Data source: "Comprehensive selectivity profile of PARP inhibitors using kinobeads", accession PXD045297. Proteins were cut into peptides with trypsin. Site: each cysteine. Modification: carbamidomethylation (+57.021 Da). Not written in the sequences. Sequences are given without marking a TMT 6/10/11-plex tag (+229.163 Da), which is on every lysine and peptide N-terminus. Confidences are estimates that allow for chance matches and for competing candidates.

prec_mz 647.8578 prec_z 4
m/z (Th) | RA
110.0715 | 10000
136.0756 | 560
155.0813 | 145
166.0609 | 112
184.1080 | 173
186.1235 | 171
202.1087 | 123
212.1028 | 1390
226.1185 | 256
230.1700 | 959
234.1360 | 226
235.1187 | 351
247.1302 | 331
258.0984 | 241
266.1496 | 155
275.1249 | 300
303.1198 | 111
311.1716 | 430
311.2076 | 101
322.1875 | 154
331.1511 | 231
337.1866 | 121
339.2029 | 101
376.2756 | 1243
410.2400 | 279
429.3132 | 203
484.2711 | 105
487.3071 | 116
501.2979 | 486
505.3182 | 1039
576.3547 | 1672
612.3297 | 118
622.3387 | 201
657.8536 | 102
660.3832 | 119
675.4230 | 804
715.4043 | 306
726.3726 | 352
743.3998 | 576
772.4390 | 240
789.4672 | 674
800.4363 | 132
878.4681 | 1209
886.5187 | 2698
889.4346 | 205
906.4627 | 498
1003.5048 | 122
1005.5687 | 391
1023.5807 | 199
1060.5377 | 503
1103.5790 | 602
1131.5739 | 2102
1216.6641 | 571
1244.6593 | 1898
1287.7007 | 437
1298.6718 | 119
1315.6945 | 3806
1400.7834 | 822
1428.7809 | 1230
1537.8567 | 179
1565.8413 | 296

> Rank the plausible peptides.
RDQNYPGAIAIHHPNVAEK
Match probability: 99%

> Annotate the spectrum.
376.2756 [y1], 505.3182 [y2], 576.3547 [y3], 675.4230 [y4], 789.4672 [y5], 886.5187 [y6], 1023.5807 [y7], 501.2979 [b2], 743.3998 [b4], 906.4627 [b5], 1060.5377 [b7], 1131.5739 [b8], 1244.6593 [b9], 1315.6945 [b10], 1428.7809 [b11], 1565.8413 [b12], 487.3071 [y2-H2O], 772.4390 [y5-NH3], 1005.5687 [y7-H2O], 484.2711 [b2-NH3], 612.3297 [b3-NH3], 726.3726 [b4-NH3], 889.4346 [b5-NH3], 1298.6718 [b10-NH3], 715.4043 [a4], 878.4681 [a5], 1103.5790 [a8], 1216.6641 [a9], 1287.7007 [a10], 1400.7834 [a11], 155.0813 [PG internal], 184.1080 [PN-CO internal], 212.1028 [PN internal], 226.1185 [PGA internal], 235.1187 [HP internal], 247.1302 [HH-CO internal], 275.1249 [HH internal], 311.1716 [PNV internal], 322.1875 [AIH internal], 339.2029 [PGAI internal], 410.2400 [PGAIA internal], 110.0715 [imm(H)], 136.0756 [imm(Y)], 230.1700 [intact tag]

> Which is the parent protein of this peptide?
Protease 1 (P15636, Achromobacter lyticus), residues 342 to 360.

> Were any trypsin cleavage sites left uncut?
Count: 1. Location: after R1.